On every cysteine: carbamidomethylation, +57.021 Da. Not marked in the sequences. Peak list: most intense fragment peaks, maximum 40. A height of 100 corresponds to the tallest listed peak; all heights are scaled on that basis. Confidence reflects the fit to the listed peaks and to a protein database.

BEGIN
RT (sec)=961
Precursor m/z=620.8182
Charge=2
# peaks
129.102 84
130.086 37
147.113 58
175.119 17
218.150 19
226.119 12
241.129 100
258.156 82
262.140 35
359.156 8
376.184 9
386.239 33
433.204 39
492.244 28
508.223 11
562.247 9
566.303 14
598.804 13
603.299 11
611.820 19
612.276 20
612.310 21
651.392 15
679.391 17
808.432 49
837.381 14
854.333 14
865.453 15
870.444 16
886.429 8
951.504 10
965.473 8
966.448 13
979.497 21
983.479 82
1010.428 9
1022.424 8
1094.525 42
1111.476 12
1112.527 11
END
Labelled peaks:
b2-NH3	241.129
y1-H2O	129.102
b2	258.156
y9	983.479
y1	147.113
b7	808.432
b10	1094.525
y4	433.204
y1-NH3	130.086
y2	262.140
y9^2+	492.244
b9	979.497
prec-NH3^2+	612.310
b6	679.391
a6	651.392
b8	865.453
b5	566.303
y9-NH3	966.448
a9	951.504
y5	562.247
y3	376.184
y9-H2O	965.473
y8	886.429
y3-NH3	359.156
Best match: TRPPNLEGNDK (99%)
Modified residues: none
Chemical formula: C51H85N17O19
Calculated monoisotopic mass: 1239.6208 Da
Precursor mass error: +0.9 ppm
Intensity explained: 77%
Protein: Uncharacterized conserved protein (A0A0F7SK20)
Protein positions: 811-821
Organism: Phaffia rhodozyma
Measured neutral mass: 1239.622 Da

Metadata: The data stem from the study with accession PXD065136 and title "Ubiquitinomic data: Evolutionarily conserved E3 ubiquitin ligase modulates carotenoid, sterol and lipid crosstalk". Sample source (organism): Phaffia rhodozyma. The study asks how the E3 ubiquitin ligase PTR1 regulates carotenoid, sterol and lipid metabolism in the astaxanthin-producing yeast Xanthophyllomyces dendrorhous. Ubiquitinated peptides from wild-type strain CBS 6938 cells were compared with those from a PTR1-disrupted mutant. Experimental condition: strain: CBS 6938; material: cells; time: 12 h culture; extract: K-ε-GG ubiquitin remnant peptide enrichment. Digest: trypsin. These are HCD spectra acquired on Q Exactive HF-X.